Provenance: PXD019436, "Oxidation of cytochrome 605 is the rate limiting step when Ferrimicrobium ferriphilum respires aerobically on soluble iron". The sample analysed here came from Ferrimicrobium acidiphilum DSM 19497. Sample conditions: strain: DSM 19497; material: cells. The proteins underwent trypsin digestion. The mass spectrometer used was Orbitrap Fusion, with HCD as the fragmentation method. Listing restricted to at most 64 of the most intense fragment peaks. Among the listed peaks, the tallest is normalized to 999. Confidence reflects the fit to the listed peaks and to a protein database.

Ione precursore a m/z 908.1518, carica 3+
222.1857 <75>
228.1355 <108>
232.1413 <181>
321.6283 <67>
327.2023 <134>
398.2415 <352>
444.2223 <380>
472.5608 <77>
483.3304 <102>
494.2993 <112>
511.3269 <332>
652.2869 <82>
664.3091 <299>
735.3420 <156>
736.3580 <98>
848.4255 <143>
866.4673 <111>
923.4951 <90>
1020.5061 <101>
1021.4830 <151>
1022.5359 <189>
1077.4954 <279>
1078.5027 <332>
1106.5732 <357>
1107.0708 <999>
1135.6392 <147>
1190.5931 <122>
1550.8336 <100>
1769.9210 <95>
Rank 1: LNVAIPPSSSPSILGVLGGDLAGYPN[Deamidated]GR
Assignment confidence: 90%
Other possibilities: -
Molecular formula: C121H196N32O39
Theoretical neutral mass: 2721.4337 Da
Explained intensity: 59%
Protein match: DUF4331 domain-containing protein (FEAC_10440, A0A0D8FVY5)
Protein positions: 363-390
Species: Ferrimicrobium acidiphilum
Observed mass: 2721.434 Da
Peak annotations: 232.1413 y2+ +GR; 444.2223 y4+ +PN[Deamidated]; 664.3091 y6+ +GY; 735.3420 y7+ +A; 848.4255 y8+ +L; 1077.4954 y11+ +GGD; 1190.5931 y12+ +L; 1106.5732 y23++; 228.1355 b2+ +LN; 327.2023 b3+ +V; 398.2415 b4+ +A; 511.3269 b5+ +I; 494.2993 b5-NH3+; 483.3304 a5+; 1078.5027 y11+ M+1